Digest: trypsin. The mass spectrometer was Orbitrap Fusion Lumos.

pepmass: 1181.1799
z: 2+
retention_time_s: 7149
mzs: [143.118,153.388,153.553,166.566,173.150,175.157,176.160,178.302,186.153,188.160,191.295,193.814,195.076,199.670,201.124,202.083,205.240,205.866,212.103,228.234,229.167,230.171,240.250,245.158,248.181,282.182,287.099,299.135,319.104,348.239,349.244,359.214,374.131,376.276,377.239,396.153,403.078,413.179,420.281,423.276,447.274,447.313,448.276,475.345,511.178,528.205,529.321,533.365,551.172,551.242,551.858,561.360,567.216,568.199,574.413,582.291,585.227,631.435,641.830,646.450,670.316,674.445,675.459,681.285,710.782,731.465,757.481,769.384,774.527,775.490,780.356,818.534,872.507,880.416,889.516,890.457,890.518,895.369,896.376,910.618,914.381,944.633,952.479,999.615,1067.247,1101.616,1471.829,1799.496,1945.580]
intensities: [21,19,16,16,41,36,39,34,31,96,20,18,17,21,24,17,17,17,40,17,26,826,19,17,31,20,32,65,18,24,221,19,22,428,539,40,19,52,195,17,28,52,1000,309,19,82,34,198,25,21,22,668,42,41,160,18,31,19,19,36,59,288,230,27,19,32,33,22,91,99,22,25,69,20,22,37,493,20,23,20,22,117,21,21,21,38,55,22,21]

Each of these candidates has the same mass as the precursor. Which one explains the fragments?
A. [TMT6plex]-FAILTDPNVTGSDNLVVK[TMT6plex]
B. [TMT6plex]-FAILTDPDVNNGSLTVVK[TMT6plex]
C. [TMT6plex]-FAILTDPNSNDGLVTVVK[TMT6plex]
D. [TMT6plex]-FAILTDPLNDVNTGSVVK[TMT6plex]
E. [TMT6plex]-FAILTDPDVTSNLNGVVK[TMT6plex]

C: [TMT6plex]-FAILTDPNSNDGLVTVVK[TMT6plex]. Matched b and y ion counts: 11 for A, 11 for B, 14 for C, 10 for D and 11 for E.

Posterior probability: 0.99
Peaks accounted for: int VT 201.12; int NS 202.08; int PN 212.10; intact tag 230.17; int NDG 287.10; int PNS 299.14; a1 349.24; int SNDG 374.13; y1 376.28; b1 377.24; int PNSN 413.18; a2 420.28; b2 448.28; y2 475.35; int PNSND 528.21; a3 533.37; b3 561.36; y3 574.41; int PNSNDG 585.23; a4 646.45; b4 674.45; y4 675.46; b5-H2O 757.48; y5 774.53; b5 775.49; b6-H2O 872.51; b6 890.52; y7 944.63; b8 1101.62; y12 1471.83